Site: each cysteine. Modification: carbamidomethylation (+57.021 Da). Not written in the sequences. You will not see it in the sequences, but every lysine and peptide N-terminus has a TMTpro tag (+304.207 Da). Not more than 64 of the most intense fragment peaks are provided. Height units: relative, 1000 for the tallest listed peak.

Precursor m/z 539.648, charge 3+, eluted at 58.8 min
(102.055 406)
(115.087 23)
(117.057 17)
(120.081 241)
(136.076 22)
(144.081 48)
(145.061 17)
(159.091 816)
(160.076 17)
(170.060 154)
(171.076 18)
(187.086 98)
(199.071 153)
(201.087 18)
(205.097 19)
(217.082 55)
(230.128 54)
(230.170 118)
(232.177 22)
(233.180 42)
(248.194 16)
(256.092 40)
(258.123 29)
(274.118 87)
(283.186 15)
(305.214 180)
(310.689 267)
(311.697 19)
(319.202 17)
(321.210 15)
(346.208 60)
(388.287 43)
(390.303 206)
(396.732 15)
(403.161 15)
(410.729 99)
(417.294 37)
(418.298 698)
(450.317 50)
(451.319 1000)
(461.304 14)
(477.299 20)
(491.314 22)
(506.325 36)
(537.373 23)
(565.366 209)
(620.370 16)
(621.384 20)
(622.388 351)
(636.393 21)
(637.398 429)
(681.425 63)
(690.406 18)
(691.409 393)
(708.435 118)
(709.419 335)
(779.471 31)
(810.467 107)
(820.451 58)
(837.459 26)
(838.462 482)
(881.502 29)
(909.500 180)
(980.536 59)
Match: IFGSEAAWK, probability 99%
PTMs: only the fixed ones; Calculated monoisotopic mass: 1615.9219 Da; Intensity explained: 85%; Backbone bonds with an ion: 8 of 8; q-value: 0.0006; Protein: Very long-chain specific acyl-CoA dehydrogenase, mitochondrial (ACADVL, P49748); Location: 420-428; Species: Homo sapiens; Neutral mass: 1615.922 Da
Interpreted peaks:
(102.055 406) <immonium E>
(115.087 23) <n/a>
(117.057 17) <n/a>
(120.081 241) <immonium F>
(136.076 22) <n/a>
(144.081 48) <n/a>
(145.061 17) <int. GS>
(159.091 816) <immonium W>
(160.076 17) <n/a>
(170.060 154) <n/a>
(171.076 18) <n/a>
(187.086 98) <n/a>
(199.071 153) <int. SE-H2O>
(201.087 18) <int. EA>
(205.097 19) <int. FG>
(217.082 55) <int. SE>
(230.128 54) <int. AW-CO>
(230.170 118) <n/a>
(232.177 22) <n/a>
(233.180 42) <n/a>
(248.194 16) <n/a>
(256.092 40) <n/a>
(258.123 29) <int. AW>
(274.118 87) <n/a>
(283.186 15) <n/a>
(305.214 180) <cleaved tag>
(310.689 267) <y(2)-NH3^2+>
(311.697 19) <n/a>
(319.202 17) <y(2)^2+>
(321.210 15) <n/a>
(346.208 60) <y(3)-NH3^2+>
(388.287 43) <n/a>
(390.303 206) <a(1)>
(396.732 15) <n/a>
(403.161 15) <n/a>
(410.729 99) <n/a>
(417.294 37) <n/a>
(418.298 698) <b(1)>
(450.317 50) <n/a>
(451.319 1000) <y(1)>
(461.304 14) <n/a>
(477.299 20) <n/a>
(491.314 22) <n/a>
(506.325 36) <n/a>
(537.373 23) <a(2)>
(565.366 209) <b(2)>
(620.370 16) <y(2)-NH3>
(621.384 20) <n/a>
(622.388 351) <b(3)>
(636.393 21) <n/a>
(637.398 429) <y(2)>
(681.425 63) <a(4)>
(690.406 18) <n/a>
(691.409 393) <b(4)-H2O>
(708.435 118) <y(3)>
(709.419 335) <b(4)>
(779.471 31) <y(4)>
(810.467 107) <a(5)>
(820.451 58) <b(5)-H2O>
(837.459 26) <n/a>
(838.462 482) <b(5)>
(881.502 29) <a(6)>
(909.500 180) <b(6)>
(980.536 59) <b(7)>

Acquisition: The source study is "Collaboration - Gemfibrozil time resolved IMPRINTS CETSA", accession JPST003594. Species of origin: Homo sapiens. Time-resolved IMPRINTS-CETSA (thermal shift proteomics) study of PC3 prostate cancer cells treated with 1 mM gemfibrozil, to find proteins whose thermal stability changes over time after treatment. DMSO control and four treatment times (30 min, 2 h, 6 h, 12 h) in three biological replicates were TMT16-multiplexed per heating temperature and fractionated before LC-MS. Recorded for this sample: strain: PC3; fraction: 18. Protease for the digest: trypsin. Fragmentation by HCD; spectra measured on Q Exactive.